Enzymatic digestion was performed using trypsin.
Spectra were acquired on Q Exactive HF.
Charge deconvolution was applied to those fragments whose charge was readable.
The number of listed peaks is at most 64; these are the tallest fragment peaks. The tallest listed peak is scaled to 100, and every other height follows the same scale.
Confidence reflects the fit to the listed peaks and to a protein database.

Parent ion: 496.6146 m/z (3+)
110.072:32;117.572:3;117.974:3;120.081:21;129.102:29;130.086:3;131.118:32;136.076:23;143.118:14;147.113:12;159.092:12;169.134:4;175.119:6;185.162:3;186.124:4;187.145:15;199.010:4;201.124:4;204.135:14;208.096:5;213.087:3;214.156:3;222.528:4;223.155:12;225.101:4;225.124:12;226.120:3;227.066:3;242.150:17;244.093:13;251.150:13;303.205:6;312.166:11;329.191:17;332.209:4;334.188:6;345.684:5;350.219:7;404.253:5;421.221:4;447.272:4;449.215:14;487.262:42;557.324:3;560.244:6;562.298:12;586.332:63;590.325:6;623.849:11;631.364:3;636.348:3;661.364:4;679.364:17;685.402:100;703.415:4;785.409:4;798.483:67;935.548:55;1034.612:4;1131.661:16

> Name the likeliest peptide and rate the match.
LQDPVHIVVGTPGR
Estimated confidence: very high

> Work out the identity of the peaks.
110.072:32 [immonium H];117.572:3 [n/a];117.974:3 [n/a];120.081:21 [n/a];129.102:29 [n/a];130.086:3 [n/a];131.118:32 [n/a];136.076:23 [n/a];143.118:14 [n/a];147.113:12 [n/a];159.092:12 [n/a];169.134:4 [n/a];175.119:6 [y1];185.162:3 [n/a];186.124:4 [n/a];187.145:15 [n/a];199.010:4 [n/a];201.124:4 [n/a];204.135:14 [n/a];208.096:5 [n/a];213.087:3 [int DP];214.156:3 [a2];222.528:4 [n/a];223.155:12 [int HI-28];225.101:4 [n/a];225.124:12 [b2-17];226.120:3 [n/a];227.066:3 [n/a];242.150:17 [b2];244.093:13 [int QD];251.150:13 [int HI];303.205:6 [n/a];312.166:11 [y3-17];329.191:17 [y3];332.209:4 [n/a];334.188:6 [int PVH];345.684:5 [b6(2+)];350.219:7 [int VHI];404.253:5 [n/a];421.221:4 [n/a];447.272:4 [int PVHI];449.215:14 [int DPVH];487.262:42 [y5];557.324:3 [y11-18(2+)];560.244:6 [n/a];562.298:12 [n/a];586.332:63 [y6];590.325:6 [n/a];623.849:11 [y12(2+)];631.364:3 [n/a];636.348:3 [n/a];661.364:4 [n/a];679.364:17 [y13-17(2+)];685.402:100 [y7];703.415:4 [n/a];785.409:4 [n/a];798.483:67 [y8];935.548:55 [y9];1034.612:4 [y10];1131.661:16 [y11]

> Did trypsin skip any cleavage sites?
No.